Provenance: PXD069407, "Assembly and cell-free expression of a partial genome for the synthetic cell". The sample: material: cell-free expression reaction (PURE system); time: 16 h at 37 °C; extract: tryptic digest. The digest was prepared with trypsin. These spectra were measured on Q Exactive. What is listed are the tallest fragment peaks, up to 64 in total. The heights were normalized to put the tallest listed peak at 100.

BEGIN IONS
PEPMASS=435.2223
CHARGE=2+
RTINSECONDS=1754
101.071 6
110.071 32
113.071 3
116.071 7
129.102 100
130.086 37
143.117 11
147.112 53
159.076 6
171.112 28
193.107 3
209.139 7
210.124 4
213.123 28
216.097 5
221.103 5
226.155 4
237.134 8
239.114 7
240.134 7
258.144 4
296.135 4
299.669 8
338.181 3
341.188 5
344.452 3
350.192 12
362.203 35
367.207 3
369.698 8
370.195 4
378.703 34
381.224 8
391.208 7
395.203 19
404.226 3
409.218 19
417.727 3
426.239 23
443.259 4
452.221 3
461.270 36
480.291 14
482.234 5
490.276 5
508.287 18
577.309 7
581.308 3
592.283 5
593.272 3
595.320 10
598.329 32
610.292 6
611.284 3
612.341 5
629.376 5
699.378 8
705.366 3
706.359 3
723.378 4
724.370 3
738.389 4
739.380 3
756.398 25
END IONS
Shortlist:
* EKGEVNPP	less likely
Matched peaks: y2 = 213.123, y4 = 426.239, b2-H2O = 240.134, y1 = 116.071, y7-NH3 = 723.378, b2 = 258.144